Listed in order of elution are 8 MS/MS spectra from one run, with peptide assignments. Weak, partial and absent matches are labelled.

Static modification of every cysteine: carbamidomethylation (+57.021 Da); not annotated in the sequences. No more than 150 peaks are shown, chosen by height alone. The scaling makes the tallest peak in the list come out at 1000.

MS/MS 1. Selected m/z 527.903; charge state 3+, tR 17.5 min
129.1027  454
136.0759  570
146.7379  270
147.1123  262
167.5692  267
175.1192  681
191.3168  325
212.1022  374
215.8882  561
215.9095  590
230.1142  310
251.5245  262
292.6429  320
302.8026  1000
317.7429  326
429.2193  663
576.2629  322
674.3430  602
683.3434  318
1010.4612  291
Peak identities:
| m/z | ion |
|---|---|
| 175.12 | y1 +R |
| 429.22 | b4 |
| 576.26 | b5 +M[+15.9949] |
| 683.34 | y6-CH4SO |
Interpretation: RTGNM[+15.9949]MQPQM[+15.9949]AER (prob. 0.45); or RTGNM[+15.9949]M[+15.9949]QPQMAER (prob. 0.35); or RTGNMM[+15.9949]QPQM[+15.9949]AER (prob. 0.10)
Taxon: Proteus mirabilis
Observed mass: 1580.687 Da

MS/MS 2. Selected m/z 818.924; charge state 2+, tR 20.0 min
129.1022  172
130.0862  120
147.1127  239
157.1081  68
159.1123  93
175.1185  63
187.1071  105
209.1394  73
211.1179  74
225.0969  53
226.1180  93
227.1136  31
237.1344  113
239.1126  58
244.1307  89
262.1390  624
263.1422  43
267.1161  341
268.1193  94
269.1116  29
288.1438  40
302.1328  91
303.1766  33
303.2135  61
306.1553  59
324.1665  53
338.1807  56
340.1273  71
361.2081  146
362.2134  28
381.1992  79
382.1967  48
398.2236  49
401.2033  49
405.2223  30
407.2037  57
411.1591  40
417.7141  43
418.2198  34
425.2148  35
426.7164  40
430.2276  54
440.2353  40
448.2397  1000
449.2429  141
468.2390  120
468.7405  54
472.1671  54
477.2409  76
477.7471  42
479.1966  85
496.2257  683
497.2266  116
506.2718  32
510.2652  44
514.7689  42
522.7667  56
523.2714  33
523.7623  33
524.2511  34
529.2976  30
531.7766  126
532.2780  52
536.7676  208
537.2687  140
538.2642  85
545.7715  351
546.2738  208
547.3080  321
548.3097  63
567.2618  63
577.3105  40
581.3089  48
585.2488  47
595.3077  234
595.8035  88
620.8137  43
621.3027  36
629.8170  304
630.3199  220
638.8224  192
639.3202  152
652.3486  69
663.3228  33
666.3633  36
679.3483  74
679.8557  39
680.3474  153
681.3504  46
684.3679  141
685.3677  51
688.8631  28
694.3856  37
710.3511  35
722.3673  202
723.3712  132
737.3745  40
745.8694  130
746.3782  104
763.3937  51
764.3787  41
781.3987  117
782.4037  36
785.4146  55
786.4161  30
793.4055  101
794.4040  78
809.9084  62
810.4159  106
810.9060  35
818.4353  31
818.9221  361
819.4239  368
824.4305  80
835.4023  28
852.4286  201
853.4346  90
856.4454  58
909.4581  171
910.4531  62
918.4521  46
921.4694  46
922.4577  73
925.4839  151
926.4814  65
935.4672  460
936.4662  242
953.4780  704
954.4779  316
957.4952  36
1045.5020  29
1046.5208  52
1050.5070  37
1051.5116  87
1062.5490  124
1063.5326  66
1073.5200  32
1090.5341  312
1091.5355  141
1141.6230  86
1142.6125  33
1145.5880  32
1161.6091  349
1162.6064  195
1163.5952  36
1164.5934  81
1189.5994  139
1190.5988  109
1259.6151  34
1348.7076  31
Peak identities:
| m/z | ion |
|---|---|
| 147.11 | y1 +K |
| 262.14 | y2 +D |
| 361.21 | y3 +V |
| 448.24 | y4 +S |
| 547.31 | y5 +V |
| 684.37 | y6 +H |
| 785.41 | y7 +T |
| 856.45 | y8 +A |
| 957.50 | y9 +T |
| 1141.62 | y11 +AL |
| 381.20 | b3 +RSH |
| 496.23 | b4 +D |
| 567.26 | b5 +A |
| 680.35 | b6 +L |
| 781.40 | b7 +T |
| 852.43 | b8 +A |
| 426.72 | b8 2+ |
| 953.48 | b9 +T |
| 477.24 | b9 2+ |
| 1090.53 | b10 +H |
| 545.77 | b10 2+ |
| 1189.60 | b11 +V |
| 595.31 | b11 2+ |
| 638.82 | b12 2+ +S |
| 745.87 | b14 2+ +VD |
| 129.10 | y1-H2O |
| 130.09 | y1-NH3 |
| 244.13 | y2-H2O |
| 430.23 | y4-H2O |
| 529.30 | y5-H2O |
| 666.36 | y6-H2O |
| 227.11 | b2-NH3 |
| 479.20 | b4-NH3 |
| 663.32 | b6-NH3 |
| 382.20 | b7-H2O 2+ |
| 835.40 | b8-NH3 |
| 417.71 | b8-H2O 2+ |
| 935.47 | b9-H2O |
| 468.24 | b9-H2O 2+ |
| 1073.52 | b10-NH3 |
| 536.77 | b10-H2O 2+ |
| 1259.62 | b12-NH3 |
| 629.82 | b12-H2O 2+ |
| 679.35 | b13-H2O 2+ |
| 652.35 | a6 |
| 824.43 | a8 |
| 925.48 | a9 |
| 1062.55 | a10 |
| 1161.61 | a11 |
| 810.42 | parent-NH3 2+ |
| 818.92 | parent 2+ |
| 159.11 | int. VS-CO |
| 187.11 | int. VS |
| 209.14 | int. HV-CO |
| 211.12 | int. TH-CO |
| 225.10 | int. SH |
| 237.13 | int. HV |
| 239.11 | int. TH |
| 302.13 | int. SVD |
| 306.16 | int. HVS-H2O |
| 324.17 | int. HVS |
| 338.18 | int. THV |
| 340.13 | int. SHD |
| 401.20 | int. DALT |
| 411.16 | int. SHDA |
| 425.21 | int. THVS |
| 263.14 | y2 M+1 |
| 362.21 | y3 M+1 |
| 418.22 | b8-H2O 2+ M+1 |
| 449.24 | y4 M+1 |
| 468.74 | b9-H2O 2+ M+1 |
| 477.75 | b9 2+ M+1 |
| 497.23 | b4 M+1 |
| 537.27 | b10-H2O 2+ M+1 |
| 546.27 | b10 2+ M+1 |
| 548.31 | y5 M+1 |
| 630.32 | b12-H2O 2+ M+1 |
| 639.32 | b12 2+ M+1 |
| 679.86 | b13-H2O 2+ M+1 |
| 681.35 | b6 M+1 |
| 685.37 | y6 M+1 |
| 782.40 | b7 M+1 |
| 786.42 | y7 M+1 |
| 819.42 | parent 2+ M+1 |
| 853.43 | b8 M+1 |
| 926.48 | a9 M+1 |
| 936.47 | b9-H2O M+1 |
| 954.48 | b9 M+1 |
| 1091.54 | b10 M+1 |
| 1162.61 | a11 M+1 |
| 1190.60 | b11 M+1 |
Interpretation: RSHDALTATHVSVDK (prob. 0.99)
Bonds covered: 12 of 14
Taxon: Proteus mirabilis
Observed mass: 1635.833 Da
Order not shown by the fragments: R1-H3

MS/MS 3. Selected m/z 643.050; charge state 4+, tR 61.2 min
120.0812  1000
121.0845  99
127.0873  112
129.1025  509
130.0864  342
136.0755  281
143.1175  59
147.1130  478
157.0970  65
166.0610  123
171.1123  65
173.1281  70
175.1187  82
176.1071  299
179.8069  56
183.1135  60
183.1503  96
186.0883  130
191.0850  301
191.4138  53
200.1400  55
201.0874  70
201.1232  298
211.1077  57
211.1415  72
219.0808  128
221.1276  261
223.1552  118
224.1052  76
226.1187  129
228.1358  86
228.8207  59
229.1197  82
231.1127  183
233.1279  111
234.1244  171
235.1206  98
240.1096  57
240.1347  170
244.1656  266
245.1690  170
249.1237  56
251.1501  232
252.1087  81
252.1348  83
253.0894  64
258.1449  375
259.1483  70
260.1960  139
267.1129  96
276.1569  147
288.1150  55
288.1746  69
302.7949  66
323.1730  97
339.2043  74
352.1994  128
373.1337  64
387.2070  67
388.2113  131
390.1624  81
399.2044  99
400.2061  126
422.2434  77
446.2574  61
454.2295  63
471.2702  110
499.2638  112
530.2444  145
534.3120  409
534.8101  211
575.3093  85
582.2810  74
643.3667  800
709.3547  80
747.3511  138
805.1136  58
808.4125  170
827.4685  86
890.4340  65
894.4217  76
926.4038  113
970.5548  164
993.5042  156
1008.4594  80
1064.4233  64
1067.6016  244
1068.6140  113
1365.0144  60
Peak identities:
| m/z | ion |
|---|---|
| 147.11 | y1 +K |
| 276.16 | y2 +E |
| 446.26 | y4 +AV |
| 575.31 | y5 +E |
| 747.35 | y7 +GD |
| 894.42 | y8 +F |
| 1008.46 | y9 +N |
| 249.12 | b2 +FT |
| 499.26 | b4 +LH |
| 129.10 | y1-H2O |
| 130.09 | y1-NH3 |
| 258.14 | y2-H2O |
| 231.11 | b2-H2O |
| 221.13 | a2 |
| 471.27 | a4 |
| 352.20 | int. TLH |
| 373.13 | int. GDEA |
| 120.08 | immonium F |
| 136.08 | immonium Y |
| 121.08 | immonium F M+1 |
| 259.15 | y2-H2O M+1 |
Interpretation: FTLHPYEHDANVHNFGDEAVEK (prob. 0.90)
Bonds covered: 9 of 21
Taxon: Proteus mirabilis
Observed mass: 2568.171 Da
Order not shown by the fragments: F1-T2, L3-H4, P5-H13, G16-D17, A19-V20

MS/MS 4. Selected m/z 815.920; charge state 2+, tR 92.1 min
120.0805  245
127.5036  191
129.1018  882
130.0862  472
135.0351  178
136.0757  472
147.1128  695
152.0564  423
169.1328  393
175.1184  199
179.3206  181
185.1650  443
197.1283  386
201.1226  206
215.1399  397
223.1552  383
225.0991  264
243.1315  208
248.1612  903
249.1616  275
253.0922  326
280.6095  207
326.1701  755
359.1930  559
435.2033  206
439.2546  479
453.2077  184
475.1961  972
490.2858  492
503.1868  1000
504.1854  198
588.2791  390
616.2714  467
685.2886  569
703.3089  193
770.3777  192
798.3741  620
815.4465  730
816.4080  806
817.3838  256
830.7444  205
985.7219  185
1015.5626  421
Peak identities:
| m/z | ion |
|---|---|
| 147.11 | y1 +K |
| 248.16 | y2 +T |
| 490.29 | y4 +IE |
| 1015.56 | y9 |
| 503.19 | b4 |
| 616.27 | b5 +I |
| 703.31 | b6 +S |
| 129.10 | y1-H2O |
| 130.09 | y1-NH3 |
| 359.19 | y3-H2O |
| 685.29 | b6-H2O |
| 798.37 | b7-H2O |
| 475.20 | a4 |
| 588.28 | a5 |
| 169.13 | int. PV-CO |
| 197.13 | int. PV |
| 201.12 | int. IS |
| 215.14 | int. EI-CO |
| 225.10 | int. DH-CO |
| 243.13 | int. EI |
| 253.09 | int. DH |
| 326.17 | int. PVE |
| 439.25 | int. LPVE |
| 453.21 | int. SDHI |
| 136.08 | immonium Y |
| 249.16 | y2 M+1 |
| 504.19 | b4 M+1 |
Interpretation: YSDHISLPVEIETK (prob. 0.90)
Bonds covered: 6 of 13
Taxon: Proteus mirabilis
Observed mass: 1629.825 Da
Order not shown by the fragments: Y1-H4, L7-E10, I11-E12

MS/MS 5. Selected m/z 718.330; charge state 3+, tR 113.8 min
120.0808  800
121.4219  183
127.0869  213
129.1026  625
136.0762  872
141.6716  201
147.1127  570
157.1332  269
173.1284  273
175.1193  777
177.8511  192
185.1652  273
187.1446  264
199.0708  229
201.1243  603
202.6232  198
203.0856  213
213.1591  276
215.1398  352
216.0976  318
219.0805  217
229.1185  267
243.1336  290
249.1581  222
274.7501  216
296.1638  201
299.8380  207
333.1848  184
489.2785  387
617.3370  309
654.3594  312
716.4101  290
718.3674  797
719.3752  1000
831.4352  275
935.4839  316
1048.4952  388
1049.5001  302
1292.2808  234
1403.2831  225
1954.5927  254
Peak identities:
| m/z | ion |
|---|---|
| 175.12 | y1 +R |
| 489.28 | y4 +SLN |
| 617.34 | y5 +Q |
| 716.41 | y6 +V |
| 831.44 | y7 +D |
| 1048.50 | y9 +GC |
| 203.09 | b2 +MA |
| 1049.50 | y9 M+1 |
Interpretation: MAVGEALTNM[+15.9949]AGCDVQSLNR (prob. 0.65); or M[+15.9949]AVGEALTNMAGCDVQSLNR (prob. 0.25)
Taxon: Proteus mirabilis
Observed mass: 2151.968 Da

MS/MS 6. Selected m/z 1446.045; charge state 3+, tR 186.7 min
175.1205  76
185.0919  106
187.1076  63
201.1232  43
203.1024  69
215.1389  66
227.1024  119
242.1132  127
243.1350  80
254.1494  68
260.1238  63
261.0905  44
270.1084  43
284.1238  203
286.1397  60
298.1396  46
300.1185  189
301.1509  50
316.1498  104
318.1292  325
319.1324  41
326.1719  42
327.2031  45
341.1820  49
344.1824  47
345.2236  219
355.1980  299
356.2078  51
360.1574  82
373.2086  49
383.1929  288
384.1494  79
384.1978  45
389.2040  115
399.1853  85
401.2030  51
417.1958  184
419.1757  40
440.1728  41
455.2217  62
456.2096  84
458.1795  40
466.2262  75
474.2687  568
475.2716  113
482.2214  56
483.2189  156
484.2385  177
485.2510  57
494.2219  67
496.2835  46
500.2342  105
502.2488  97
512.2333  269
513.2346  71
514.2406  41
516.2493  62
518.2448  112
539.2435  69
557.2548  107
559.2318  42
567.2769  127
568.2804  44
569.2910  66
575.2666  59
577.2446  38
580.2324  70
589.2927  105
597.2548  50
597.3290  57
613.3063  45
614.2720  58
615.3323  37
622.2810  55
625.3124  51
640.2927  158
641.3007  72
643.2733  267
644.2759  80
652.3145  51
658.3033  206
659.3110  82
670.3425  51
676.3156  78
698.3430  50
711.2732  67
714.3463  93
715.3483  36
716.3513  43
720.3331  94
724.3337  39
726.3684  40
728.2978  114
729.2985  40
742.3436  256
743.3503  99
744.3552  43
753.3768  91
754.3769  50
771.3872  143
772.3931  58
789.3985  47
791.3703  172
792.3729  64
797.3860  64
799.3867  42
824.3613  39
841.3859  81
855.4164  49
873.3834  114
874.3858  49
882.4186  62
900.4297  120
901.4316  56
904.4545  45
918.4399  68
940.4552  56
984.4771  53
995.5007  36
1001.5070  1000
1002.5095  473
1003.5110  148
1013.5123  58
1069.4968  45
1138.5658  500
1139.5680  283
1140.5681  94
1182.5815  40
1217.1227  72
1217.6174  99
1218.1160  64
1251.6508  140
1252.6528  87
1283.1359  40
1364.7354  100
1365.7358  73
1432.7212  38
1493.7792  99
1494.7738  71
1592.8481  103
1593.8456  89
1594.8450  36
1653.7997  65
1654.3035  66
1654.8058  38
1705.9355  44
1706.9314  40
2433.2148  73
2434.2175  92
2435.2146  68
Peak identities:
| m/z | ion |
|---|---|
| 175.12 | y1 +R |
| 345.22 | y3 +GL |
| 474.27 | y4 +E |
| 589.29 | y5 +D |
| 720.33 | y6 +M |
| 791.37 | y7 +A |
| 904.45 | y8 +I |
| 1001.51 | y9 +P |
| 1138.57 | y10 +H |
| 1251.65 | y11 +I |
| 1364.74 | y12 +L |
| 1493.78 | y13 +E |
| 1592.85 | y14 +V |
| 1705.94 | y15 +I |
| 2433.21 | y22 |
| 1217.12 | y22 2+ |
| 203.10 | b2 +TT |
| 318.13 | b3 +D |
| 417.20 | b4 +V |
| 518.24 | b5 +T |
| 575.27 | b6 +G |
| 676.32 | b7 +T |
| 789.40 | b8 +I |
| 918.44 | b9 +E |
| 984.48 | y9-NH3 |
| 185.09 | b2-H2O |
| 300.12 | b3-H2O |
| 399.19 | b4-H2O |
| 500.23 | b5-H2O |
| 557.25 | b6-H2O |
| 658.30 | b7-H2O |
| 771.39 | b8-H2O |
| 900.43 | b9-H2O |
| 1013.51 | b10-H2O |
| 389.20 | a4 |
| 201.12 | int. VT |
| 215.14 | int. TI |
| 227.10 | int. PE |
| 242.11 | int. TGT-H2O |
| 243.14 | int. IE |
| 260.12 | int. TGT |
| 261.09 | int. EM |
| 270.11 | int. PGD |
| 284.12 | int. PEG |
| 286.14 | int. EGV |
| 298.14 | int. TDV-H2O |
| 316.15 | int. TDV |
| 326.17 | int. TIE-H2O |
| 344.18 | int. TIE |
| 360.16 | int. VEM |
| 373.21 | int. TGTI |
| 383.19 | int. PEGV |
| 384.15 | int. PGDN |
| 401.20 | int. GTIE |
| 483.22 | int. PGDNV |
| 512.23 | int. PEGVE |
| 643.27 | int. PEGVEM |
| 319.13 | b3 M+1 |
| 384.20 | int. PEGV M+1 |
| 475.27 | y4 M+1 |
| 513.23 | int. PEGVE M+1 |
| 514.24 | int. PEGVE M+2 |
| 644.28 | int. PEGVEM M+1 |
| 659.31 | b7-H2O M+1 |
| 772.39 | b8-H2O M+1 |
| 792.37 | y7 M+1 |
| 901.43 | b9-H2O M+1 |
| 1002.51 | y9 M+1 |
| 1003.51 | y9 M+2 |
| 1139.57 | y10 M+1 |
| 1140.57 | y10 M+2 |
| 1217.62 | y22 2+ M+1 |
| 1218.12 | y22 2+ M+2 |
| 1252.65 | y11 M+1 |
| 1365.74 | y12 M+1 |
| 1494.77 | y13 M+1 |
| 1593.85 | y14 M+1 |
| 1594.85 | y14 M+2 |
| 1706.93 | y15 M+1 |
| 2434.22 | y22 M+1 |
| 2435.21 | y22 M+2 |
Interpretation: TTDVTGTIELPEGVEMVMPGDNVNMIVELIHPIAMDEGLR (prob. 0.99)
Bonds covered: 23 of 39
Taxon: Proteus mirabilis
Observed mass: 4335.113 Da
Order not shown by the fragments: L10-M18, P19-M25, G38-L39

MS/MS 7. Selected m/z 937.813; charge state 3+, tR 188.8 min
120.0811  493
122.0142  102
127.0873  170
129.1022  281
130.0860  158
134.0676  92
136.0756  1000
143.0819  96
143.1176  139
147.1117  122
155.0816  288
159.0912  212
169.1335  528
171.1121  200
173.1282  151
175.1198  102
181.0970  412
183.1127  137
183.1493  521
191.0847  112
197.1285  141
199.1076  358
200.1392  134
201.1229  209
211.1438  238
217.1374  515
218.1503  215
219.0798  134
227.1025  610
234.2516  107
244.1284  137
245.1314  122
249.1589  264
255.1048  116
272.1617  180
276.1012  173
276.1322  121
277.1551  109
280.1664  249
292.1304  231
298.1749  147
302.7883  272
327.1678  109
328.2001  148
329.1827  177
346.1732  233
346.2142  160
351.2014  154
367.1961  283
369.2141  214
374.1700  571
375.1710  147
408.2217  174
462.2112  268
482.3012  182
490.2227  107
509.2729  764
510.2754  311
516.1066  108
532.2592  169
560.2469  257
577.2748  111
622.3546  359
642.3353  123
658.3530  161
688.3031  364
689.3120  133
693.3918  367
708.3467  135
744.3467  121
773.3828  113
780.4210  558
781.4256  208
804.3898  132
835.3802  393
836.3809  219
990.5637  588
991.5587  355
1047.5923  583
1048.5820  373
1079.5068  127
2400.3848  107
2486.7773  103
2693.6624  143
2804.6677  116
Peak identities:
| m/z | ion |
|---|---|
| 147.11 | y1 +K |
| 218.15 | y2 +A |
| 346.21 | y3 +Q |
| 509.27 | y4 +Y |
| 622.35 | y5 +I |
| 693.39 | y6 +A |
| 780.42 | y7 +S |
| 990.56 | y9 +PL |
| 1047.59 | y10 +G |
| 804.39 | b6 |
| 1079.51 | b8 +QF |
| 129.10 | y1-H2O |
| 130.09 | y1-NH3 |
| 200.14 | y2-H2O |
| 201.12 | y2-NH3 |
| 328.20 | y3-H2O |
| 329.18 | y3-NH3 |
| 217.14 | a2 |
| 272.16 | int. LSA |
| 276.10 | int. SMG |
| 280.17 | int. PTV-H2O |
| 298.17 | int. PTV |
| 369.21 | int. PLSA |
| 374.17 | int. PEF |
| 375.17 | int. VSMG |
| 462.21 | int. FWQ |
| 482.30 | int. PLSAI |
| 835.38 | int. PEFWQF |
| 120.08 | immonium F |
| 136.08 | immonium Y |
| 159.09 | immonium W |
| 510.28 | y4 M+1 |
| 781.43 | y7 M+1 |
| 836.38 | int. PEFWQF M+1 |
| 991.56 | y9 M+1 |
Interpretation: LMPEFWQFPTVSMGLGPLSAIYQAK (prob. 0.90)
Bonds covered: 11 of 24
Taxon: Proteus mirabilis
Observed mass: 2810.417 Da
Order not shown by the fragments: L1-W6, Q7-F8, P9-L15, P17-L18

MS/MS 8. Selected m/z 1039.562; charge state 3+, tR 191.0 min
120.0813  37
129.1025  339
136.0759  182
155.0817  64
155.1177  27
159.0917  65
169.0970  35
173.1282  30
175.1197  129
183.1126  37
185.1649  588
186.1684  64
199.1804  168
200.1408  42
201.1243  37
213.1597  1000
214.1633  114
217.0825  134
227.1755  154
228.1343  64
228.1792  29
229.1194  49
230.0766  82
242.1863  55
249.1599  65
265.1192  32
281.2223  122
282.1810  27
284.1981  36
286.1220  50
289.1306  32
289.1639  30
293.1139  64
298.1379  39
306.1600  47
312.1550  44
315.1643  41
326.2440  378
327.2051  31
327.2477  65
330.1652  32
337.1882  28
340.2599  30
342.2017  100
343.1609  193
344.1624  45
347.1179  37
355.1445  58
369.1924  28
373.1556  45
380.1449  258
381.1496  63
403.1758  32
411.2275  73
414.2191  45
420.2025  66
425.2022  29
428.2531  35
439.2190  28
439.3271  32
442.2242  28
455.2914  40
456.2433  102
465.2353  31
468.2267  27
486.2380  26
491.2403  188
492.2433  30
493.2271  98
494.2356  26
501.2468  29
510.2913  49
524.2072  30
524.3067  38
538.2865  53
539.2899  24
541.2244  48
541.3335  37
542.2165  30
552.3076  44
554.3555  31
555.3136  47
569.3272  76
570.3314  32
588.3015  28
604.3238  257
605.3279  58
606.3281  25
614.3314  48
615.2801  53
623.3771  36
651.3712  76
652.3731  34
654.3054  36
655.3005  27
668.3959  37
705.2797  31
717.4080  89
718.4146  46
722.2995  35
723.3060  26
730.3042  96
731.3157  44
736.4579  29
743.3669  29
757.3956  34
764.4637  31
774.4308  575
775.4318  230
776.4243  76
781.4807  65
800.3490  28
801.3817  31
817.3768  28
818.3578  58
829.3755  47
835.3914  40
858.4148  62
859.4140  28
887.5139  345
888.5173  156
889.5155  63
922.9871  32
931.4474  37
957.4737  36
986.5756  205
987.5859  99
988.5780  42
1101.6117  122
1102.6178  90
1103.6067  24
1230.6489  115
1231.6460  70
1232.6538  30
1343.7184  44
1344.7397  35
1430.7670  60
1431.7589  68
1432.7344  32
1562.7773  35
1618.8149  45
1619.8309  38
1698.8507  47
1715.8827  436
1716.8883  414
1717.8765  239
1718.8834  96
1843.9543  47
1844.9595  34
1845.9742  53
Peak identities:
| m/z | ion |
|---|---|
| 175.12 | y1 +R |
| 306.16 | y2 +M |
| 420.20 | y3 +N |
| 491.24 | y4 +A |
| 604.32 | y5 +I |
| 717.41 | y6 +I |
| 774.43 | y7 +G |
| 887.51 | y8 +L |
| 986.58 | y9 +V |
| 1101.61 | y10 +D |
| 1230.65 | y11 +E |
| 1430.77 | y13 +SI |
| 1618.81 | y15 +GM |
| 1715.88 | y16 +P |
| 213.16 | b2 +VL |
| 326.24 | b3 +L |
| 439.33 | b4 +L |
| 554.36 | b5 +D |
| 668.40 | b6 +N |
| 781.48 | b7 +L |
| 289.13 | y2-NH3 |
| 403.18 | y3-NH3 |
| 757.40 | y7-NH3 |
| 1698.85 | y16-NH3 |
| 651.37 | b6-NH3 |
| 764.46 | b7-NH3 |
| 185.16 | a2 |
| 155.08 | int. PG |
| 173.13 | int. LS-CO |
| 183.11 | int. LS-H2O |
| 199.18 | int. LL-CO |
| 200.14 | int. NL-CO |
| 201.12 | int. LS |
| 217.08 | int. SE |
| 227.18 | int. LL |
| 228.13 | int. NL |
| 229.12 | int. LD |
| 230.08 | int. DN |
| 242.19 | int. IK |
| 265.12 | int. EY-CO |
| 284.20 | int. LGI |
| 286.12 | int. PGM |
| 293.11 | int. EY |
| 312.16 | int. LSE-H2O |
| 315.16 | int. NLS |
| 330.17 | int. LSE |
| 340.26 | int. LLL |
| 342.20 | int. LLD |
| 343.16 | int. LDN |
| 373.16 | int. PGMS |
| 380.14 | int. SEY |
| 414.22 | int. KPGM |
| 456.24 | int. LLDN |
| 486.24 | int. PGMSI |
| 493.23 | int. LSEY |
| 615.28 | int. PGMSIE |
| 136.08 | immonium Y |
| 186.17 | a2 M+1 |
| 214.16 | b2 M+1 |
| 228.18 | int. LL M+1 |
| 327.25 | b3 M+1 |
| 344.16 | int. LDN M+1 |
| 381.15 | int. SEY M+1 |
| 492.24 | y4 M+1 |
| 605.33 | y5 M+1 |
| 606.33 | y5 M+2 |
| 652.37 | b6-NH3 M+1 |
| 718.41 | y6 M+1 |
| 775.43 | y7 M+1 |
| 888.52 | y8 M+1 |
| 889.52 | y8 M+2 |
| 987.59 | y9 M+1 |
| 1102.62 | y10 M+1 |
| 1231.65 | y11 M+1 |
| 1232.65 | y11 M+2 |
| 1431.76 | y13 M+1 |
| 1619.83 | y15 M+1 |
| 1716.89 | y16 M+1 |
Interpretation: VLLLDNLSEYIKPGMSIEDVLGIIANMR (prob. 0.99)
Bonds covered: 20 of 27
Taxon: Proteus mirabilis
Observed mass: 3115.664 Da
Order not shown by the fragments: V1-L2, S8-K12, G14-M15, S16-I17

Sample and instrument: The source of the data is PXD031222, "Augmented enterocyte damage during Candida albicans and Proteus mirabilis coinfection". The study covers Candida albicans and Proteus mirabilis HI4320. Sample details: strain: HI4320; medium: KBM cell culture medium; treatment: none (unconditioned medium); time: 5 h. Proteins were cut into peptides with trypsin. The peptides were measured on Q Exactive HF.